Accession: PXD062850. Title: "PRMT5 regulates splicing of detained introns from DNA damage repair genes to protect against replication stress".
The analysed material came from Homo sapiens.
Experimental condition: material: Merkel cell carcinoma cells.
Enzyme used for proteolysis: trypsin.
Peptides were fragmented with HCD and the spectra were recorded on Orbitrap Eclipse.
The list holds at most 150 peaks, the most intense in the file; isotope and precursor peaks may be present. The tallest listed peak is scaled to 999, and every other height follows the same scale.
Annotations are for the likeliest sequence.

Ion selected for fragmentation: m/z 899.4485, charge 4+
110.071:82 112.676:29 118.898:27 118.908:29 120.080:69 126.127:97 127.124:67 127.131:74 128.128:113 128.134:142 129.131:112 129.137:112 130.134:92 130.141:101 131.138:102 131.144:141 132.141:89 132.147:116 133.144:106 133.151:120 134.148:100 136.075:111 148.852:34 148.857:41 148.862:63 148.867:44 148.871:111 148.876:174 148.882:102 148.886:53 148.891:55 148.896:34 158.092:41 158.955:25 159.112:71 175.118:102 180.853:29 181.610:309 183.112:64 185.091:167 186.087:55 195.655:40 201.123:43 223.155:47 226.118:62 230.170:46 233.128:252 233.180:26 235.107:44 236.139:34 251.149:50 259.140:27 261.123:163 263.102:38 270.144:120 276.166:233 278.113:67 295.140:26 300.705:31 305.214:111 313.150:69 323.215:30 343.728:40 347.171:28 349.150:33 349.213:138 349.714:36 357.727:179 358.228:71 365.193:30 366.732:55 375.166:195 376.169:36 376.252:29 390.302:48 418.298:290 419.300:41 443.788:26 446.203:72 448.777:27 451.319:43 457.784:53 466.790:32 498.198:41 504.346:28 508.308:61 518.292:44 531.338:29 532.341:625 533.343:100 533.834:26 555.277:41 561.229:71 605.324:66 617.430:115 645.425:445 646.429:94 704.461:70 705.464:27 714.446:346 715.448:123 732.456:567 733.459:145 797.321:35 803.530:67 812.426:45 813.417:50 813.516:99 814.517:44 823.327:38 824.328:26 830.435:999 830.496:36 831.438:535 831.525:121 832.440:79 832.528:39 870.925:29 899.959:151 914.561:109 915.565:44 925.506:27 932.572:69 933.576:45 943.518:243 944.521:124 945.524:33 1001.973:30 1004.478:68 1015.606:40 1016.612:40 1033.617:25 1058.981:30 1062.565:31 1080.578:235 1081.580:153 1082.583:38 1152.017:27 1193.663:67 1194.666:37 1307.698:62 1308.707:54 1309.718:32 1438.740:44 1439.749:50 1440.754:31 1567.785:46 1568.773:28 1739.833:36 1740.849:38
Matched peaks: 110.071: H immonium | 120.080: F immonium | 126.127: tag reporter | 127.124: tag reporter | 127.131: tag reporter | 128.128: tag reporter | 128.134: tag reporter | 129.131: tag reporter | 129.137: tag reporter | 130.134: tag reporter | 130.141: tag reporter | 131.138: tag reporter | 131.144: tag reporter | 132.141: tag reporter | 132.147: tag reporter | 133.144: tag reporter | 133.151: tag reporter | 134.148: tag reporter | 136.075: Y immonium | 158.092: y1-NH3 | 175.118: y1 | 183.112: int(LS-H2O) | 186.087: int(NA) | 201.123: int(LS) | 223.155: int(LH-CO) | 226.118: int(PQ) | 233.128: int(PY-CO) | 235.107: int(DF-CO) | 251.149: int(LH) | 259.140: y2-NH3 | 261.123: int(PY) | 263.102: int(DF) | 276.166: y2 | 278.113: int(YN) | 295.140: int(PQS-H2O) | 305.214: cleaved tag | 313.150: int(PQS) | 349.150: int(YNA) | 365.193: int(NLH) | 375.166: int(PYN) | 376.169: int(PYN) iso1 | 390.302: a1 | 418.298: b1 | 419.300: b1 iso1 | 446.203: int(PYNA) | 504.346: a2 | 518.292: y4 | 532.341: b2 | 533.343: b2 iso1 | 555.277: int(PQSLE) | 561.229: int(PYNAD) | 605.324: y5 | 617.430: a3 | 645.425: b3 | 646.429: b3 iso1 | 704.461: a4 | 705.464: a4 iso1 | 714.446: b4-H2O | 715.448: b4-H2O iso1 | 732.456: b4 | 733.459: b4 iso1 | 803.530: a5 | 812.426: y7-H2O | 813.516: b5-H2O | 814.517: b5-H2O iso1 | 830.435: y7 | 831.438: y7 iso1 | 831.525: b5 | 832.440: y7 iso2 | 832.528: b5 iso1 | 914.561: b6-H2O | 915.565: b6-H2O iso1 | 925.506: y8-H2O | 932.572: b6 | 933.576: b6 iso1 | 943.518: y8 | 944.521: y8 iso1 | 945.524: y8 iso2 | 1015.606: b7-H2O | 1016.612: b7-H2O iso1 | 1033.617: b7 | 1058.981: y18(2+) | 1062.565: y9-H2O | 1080.578: y9 | 1081.580: y9 iso1 | 1082.583: y9 iso2 | 1193.663: y10 | 1194.666: y10 iso1 | 1307.698: y11 | 1308.707: y11 iso1 | 1309.718: y11 iso2 | 1438.740: y12 | 1439.749: y12 iso1 | 1440.754: y12 iso2 | 1567.785: y13 | 1739.833: y15 | 1740.849: y15 iso1
Match: (tmtpro)-LNLSVTTPYNADFDGDEMNLHLPQSLETR
Posterior probability: 99%
Modified residues: a TMTpro tag on the N-terminus
Elemental formula: C150[13C]7H245N39[15N]2O53S
Calculated mass: 3593.7633 Da
Backbone bonds with an ion: 20 of 28
Source protein: DNA-directed RNA polymerase II subunit RPB1 (POLR2A, P24928)
Species: Homo sapiens
Neutral mass: 3593.765 Da